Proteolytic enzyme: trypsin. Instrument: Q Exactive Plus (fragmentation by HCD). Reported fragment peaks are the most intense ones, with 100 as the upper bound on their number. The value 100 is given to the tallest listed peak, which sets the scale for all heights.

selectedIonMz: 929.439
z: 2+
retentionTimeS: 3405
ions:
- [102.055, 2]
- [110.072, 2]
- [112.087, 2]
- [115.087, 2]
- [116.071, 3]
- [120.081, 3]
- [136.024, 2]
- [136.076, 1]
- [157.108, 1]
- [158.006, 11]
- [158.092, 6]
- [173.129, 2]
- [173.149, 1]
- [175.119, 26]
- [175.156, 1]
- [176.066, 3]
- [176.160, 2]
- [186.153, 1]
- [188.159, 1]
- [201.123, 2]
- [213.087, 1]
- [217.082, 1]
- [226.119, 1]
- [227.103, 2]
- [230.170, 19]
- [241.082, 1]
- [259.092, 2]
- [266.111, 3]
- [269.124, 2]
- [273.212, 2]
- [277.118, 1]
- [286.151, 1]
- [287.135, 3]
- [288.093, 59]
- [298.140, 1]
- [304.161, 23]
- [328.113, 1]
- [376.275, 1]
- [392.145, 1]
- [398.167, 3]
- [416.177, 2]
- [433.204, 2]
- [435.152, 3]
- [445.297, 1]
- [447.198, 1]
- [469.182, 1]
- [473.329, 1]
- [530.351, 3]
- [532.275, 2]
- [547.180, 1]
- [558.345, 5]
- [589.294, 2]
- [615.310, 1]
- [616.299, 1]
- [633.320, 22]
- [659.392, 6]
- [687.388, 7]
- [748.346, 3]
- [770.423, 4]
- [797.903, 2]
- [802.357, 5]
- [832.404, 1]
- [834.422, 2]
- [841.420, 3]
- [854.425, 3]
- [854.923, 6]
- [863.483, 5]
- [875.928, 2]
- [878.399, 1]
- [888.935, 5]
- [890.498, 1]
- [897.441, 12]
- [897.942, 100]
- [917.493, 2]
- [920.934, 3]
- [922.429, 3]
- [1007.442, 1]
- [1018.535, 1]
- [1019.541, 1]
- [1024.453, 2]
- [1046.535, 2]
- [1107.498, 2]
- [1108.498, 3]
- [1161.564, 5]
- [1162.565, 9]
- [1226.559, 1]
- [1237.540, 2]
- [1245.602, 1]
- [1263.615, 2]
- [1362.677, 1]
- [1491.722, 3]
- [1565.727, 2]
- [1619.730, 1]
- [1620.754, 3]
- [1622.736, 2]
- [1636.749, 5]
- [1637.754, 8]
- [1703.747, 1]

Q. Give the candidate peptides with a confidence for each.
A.
1) (ac)-ASK(tmt)EM(ox)FEDTVEER - very strong

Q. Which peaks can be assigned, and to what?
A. 175.119 -> y1 | 304.161 -> y2 | 433.204 -> y3 | 532.275 -> y4 | 633.320 -> y5 | 748.346 -> y6 | 1024.453 -> y8 | 558.345 -> b3 | 687.388 -> b4 | 834.422 -> b5 | 157.108 -> y1-H2O | 158.092 -> y1-NH3 | 286.151 -> y2-H2O | 287.135 -> y2-NH3 | 416.177 -> y3-NH3 | 615.310 -> y5-H2O | 616.299 -> y5-NH3 | 1107.498 -> y9-CH4SO | 770.423 -> b5-CH4SO | 917.493 -> b6-CH4SO | 1046.535 -> b7-CH4SO | 1161.564 -> b8-CH4SO | 530.351 -> a3 | 659.392 -> a4 | 897.441 -> precursor-CH4SO(2+) | 920.934 -> precursor-NH3(2+) | 392.145 -> internal-FED | 102.055 -> Imm-E | 112.087 -> Imm-R-NH3 | 120.081 -> Imm-F | 230.170 -> whole tag

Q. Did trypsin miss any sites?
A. 1 altogether: after K3.

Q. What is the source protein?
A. Histone-binding protein RBBP7 (Rbbp7, Q60973), residues 2 to 14.

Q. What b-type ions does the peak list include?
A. b3, b4 and b5.